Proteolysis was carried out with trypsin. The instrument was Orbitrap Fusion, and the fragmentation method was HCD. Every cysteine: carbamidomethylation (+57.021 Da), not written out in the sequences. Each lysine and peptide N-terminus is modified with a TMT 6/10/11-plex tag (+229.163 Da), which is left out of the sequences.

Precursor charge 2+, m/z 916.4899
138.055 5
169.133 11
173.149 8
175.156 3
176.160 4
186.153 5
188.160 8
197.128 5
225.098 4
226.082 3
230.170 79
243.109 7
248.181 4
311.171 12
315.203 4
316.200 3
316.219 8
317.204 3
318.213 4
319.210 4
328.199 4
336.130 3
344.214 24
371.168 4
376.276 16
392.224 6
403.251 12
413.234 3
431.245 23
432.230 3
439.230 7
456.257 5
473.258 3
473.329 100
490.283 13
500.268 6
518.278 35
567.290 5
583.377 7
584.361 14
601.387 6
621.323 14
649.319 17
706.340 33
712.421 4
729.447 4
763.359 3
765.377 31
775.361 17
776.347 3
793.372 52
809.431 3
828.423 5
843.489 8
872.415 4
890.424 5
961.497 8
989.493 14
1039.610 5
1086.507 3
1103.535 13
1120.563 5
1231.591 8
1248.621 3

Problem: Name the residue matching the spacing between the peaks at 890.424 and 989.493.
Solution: The gap amounts to 99.069; the matching residue is valine (V) at residue mass 99.068.

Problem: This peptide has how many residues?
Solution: It contains 13 residues.

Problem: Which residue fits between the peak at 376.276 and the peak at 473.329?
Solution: The interval measures 97.053 and matches proline (P), residue mass 97.053.

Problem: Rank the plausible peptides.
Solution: NSSMGSPVNQQPK
How sure: 99%

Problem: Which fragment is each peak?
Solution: [(169.133, "internal PV-CO"), (197.128, "internal PV"), (230.170, "tag ion"), (243.109, "internal NQ"), (311.171, "internal PVN"), (316.219, "a1"), (344.214, "b1"), (371.168, "internal NQQ"), (376.276, "y1"), (403.251, "a2"), (413.234, "b2-H2O"), (431.245, "b2"), (439.230, "internal PVNQ"), (473.329, "y2"), (490.283, "a3"), (500.268, "b3-H2O"), (518.278, "b3"), (567.290, "internal PVNQQ"), (583.377, "y3-H2O"), (584.361, "y3-NH3"), (601.387, "y3"), (621.323, "a4"), (649.319, "b4"), (706.340, "b5"), (712.421, "y4-NH3"), (729.447, "y4"), (765.377, "a6"), (775.361, "b6-H2O"), (776.347, "b6-NH3"), (793.372, "b6"), (843.489, "y5"), (872.415, "b7-H2O"), (890.424, "b7"), (961.497, "a8"), (989.493, "b8"), (1039.610, "y7"), (1086.507, "b9-NH3"), (1103.535, "b9"), (1231.591, "b10")]

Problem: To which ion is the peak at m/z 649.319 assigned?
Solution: The ion at m/z 649.319 is b4, corresponding to the first 4 residues (NSSM), charge 1+.

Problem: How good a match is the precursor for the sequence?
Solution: The deviation from the calculated m/z of 916.4905 is -0.6 ppm.

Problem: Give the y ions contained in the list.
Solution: y1, y2, y3, y4, y5 and y7.

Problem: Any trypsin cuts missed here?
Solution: No site was missed.